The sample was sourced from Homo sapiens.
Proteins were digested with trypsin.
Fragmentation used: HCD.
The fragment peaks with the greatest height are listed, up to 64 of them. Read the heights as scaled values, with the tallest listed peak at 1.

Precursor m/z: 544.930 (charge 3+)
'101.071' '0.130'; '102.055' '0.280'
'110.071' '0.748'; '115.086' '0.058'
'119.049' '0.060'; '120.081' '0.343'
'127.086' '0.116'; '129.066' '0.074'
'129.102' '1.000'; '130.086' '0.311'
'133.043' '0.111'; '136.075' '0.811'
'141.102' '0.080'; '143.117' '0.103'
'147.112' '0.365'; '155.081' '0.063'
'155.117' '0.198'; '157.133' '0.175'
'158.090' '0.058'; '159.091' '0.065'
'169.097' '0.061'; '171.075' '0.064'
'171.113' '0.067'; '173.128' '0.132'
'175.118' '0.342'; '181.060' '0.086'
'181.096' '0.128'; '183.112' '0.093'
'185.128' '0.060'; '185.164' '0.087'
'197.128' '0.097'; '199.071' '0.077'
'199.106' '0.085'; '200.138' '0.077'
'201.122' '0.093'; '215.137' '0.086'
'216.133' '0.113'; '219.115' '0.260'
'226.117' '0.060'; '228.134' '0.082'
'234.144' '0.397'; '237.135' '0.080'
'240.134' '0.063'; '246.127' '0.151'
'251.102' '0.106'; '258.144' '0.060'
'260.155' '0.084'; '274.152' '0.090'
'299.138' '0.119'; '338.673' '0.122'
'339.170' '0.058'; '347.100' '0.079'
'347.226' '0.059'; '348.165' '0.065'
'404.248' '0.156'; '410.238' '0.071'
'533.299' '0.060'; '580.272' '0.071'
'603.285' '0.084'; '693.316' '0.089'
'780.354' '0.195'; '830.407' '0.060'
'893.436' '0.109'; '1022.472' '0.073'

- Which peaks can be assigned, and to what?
  101.07	Q immonium
102.06	E immonium
110.07	H immonium
129.10	y1-H2O
130.09	y1-NH3
133.04	C(cam) immonium
147.11	y1
183.11	b2-CH4SO
216.13	y2-H2O
219.12	a2
234.14	y2
258.14	y5-H2O²⁺
347.10	int(C[Carbamidomethyl]EG)
347.23	y3
404.25	y4
410.24	b4-CH4SO
580.27	y10²⁺
693.32	y6
780.35	y7
893.44	y8
1022.47	y9

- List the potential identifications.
  M[Oxidation]VQVHELSC[Carbamidomethyl]EGISK [very high, 99%]

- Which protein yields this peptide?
  Protein transport protein Sec23B (SEC23B, Q15437), residues 172 to 185.